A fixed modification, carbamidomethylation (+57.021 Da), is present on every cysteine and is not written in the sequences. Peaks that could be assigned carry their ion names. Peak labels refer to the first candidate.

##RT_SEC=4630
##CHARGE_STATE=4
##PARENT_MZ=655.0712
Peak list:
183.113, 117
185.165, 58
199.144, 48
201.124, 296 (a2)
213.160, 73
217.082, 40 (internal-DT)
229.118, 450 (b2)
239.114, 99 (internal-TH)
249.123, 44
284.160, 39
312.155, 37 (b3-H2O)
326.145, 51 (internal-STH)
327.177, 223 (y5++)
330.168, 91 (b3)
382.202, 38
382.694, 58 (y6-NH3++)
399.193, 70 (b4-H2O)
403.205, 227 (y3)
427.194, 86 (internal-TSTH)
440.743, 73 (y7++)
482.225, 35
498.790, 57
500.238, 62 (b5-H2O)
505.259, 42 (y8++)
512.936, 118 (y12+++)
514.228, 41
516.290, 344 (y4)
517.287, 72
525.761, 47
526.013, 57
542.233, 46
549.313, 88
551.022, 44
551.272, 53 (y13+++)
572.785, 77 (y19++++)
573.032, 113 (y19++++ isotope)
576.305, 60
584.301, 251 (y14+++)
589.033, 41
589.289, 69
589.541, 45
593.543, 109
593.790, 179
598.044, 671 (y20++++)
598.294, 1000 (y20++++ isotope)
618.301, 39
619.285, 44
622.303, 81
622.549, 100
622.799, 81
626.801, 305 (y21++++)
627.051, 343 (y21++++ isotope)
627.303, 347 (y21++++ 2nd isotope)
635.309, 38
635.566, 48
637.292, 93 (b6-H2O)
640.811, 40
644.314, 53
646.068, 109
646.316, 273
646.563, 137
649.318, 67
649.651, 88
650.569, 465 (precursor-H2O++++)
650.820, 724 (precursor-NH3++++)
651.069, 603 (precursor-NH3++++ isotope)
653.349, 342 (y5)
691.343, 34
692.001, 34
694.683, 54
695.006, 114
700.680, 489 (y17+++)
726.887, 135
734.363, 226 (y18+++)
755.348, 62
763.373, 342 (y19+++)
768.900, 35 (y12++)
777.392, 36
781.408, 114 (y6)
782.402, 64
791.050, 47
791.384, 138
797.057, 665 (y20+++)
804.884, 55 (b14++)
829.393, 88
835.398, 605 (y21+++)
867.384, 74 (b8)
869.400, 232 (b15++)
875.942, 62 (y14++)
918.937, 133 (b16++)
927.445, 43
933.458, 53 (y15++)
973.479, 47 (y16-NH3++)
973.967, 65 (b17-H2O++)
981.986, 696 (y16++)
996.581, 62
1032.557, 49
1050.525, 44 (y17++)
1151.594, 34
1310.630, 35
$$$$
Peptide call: LDTSTHPDVDRLEEEVQHLNNR
Posterior probability: 0.99
Modifications: none
Formula: C108H173N35O41
Calculated mass: 2616.2528 Da
Precursor mass error: +1.1 ppm
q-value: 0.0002
Protein: Vab-10 (WBGene00097822, A0A2A6BT21)
Protein positions: 1760-1781
Organism: Pristionchus pacificus
Stretches of unproven order: R11-E14, N20-R22

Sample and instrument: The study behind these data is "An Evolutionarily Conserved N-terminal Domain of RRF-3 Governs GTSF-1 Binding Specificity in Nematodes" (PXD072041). Organisms in this study: Caenorhabditis briggsae and Pristionchus pacificus. Recorded for this sample: material: whole animals (gravid adults); genotype: wild type; treatment: IgG control (rabbit IgG); time: adult; extract: immunoprecipitation. enzyme=trypsin. The fragmentation method was HCD, and the measurements were made on Q Exactive Plus.